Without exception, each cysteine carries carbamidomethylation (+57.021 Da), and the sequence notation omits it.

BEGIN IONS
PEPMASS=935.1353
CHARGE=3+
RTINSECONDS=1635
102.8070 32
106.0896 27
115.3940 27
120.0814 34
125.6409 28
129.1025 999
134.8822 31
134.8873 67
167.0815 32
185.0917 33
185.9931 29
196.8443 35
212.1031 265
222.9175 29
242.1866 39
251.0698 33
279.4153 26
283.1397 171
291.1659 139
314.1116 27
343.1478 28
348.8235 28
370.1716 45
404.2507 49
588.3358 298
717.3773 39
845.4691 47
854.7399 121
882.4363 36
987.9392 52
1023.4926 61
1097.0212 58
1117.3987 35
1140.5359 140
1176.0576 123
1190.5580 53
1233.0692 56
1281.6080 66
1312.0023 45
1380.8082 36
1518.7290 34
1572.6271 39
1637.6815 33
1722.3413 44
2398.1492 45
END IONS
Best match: LKPNASFGATSSRNPEGEDKEPSISGK (prob. 90%)
Calculated monoisotopic mass: 2802.3784 Da | Error: +2.0 ppm | Backbone bonds with an ion: 11 of 26 | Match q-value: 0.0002 | Order not shown by the fragments: L1-K2, G8-D19, P22-S23, S25-K27
Peak assignments:
291.1659	y3
404.2507	y4
588.3358	y6
717.3773	y7
845.4691	y8
1023.4926	y20++
1097.0212	y21++
1140.5359	y22++
1176.0576	y23++
1233.0692	y24++
1281.6080	y25++
854.7399	y25+++
242.1866	b2
129.1025	y1-H2O
283.1397	PNA internal
370.1716	PNAS internal
120.0814	immonium F

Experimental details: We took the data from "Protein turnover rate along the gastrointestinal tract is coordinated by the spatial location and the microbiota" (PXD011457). The biological material was derived from Mus musculus. Conditions of this sample: treatment: germ-free. The enzyme used for digestion was trypsin. Fragmented using HCD.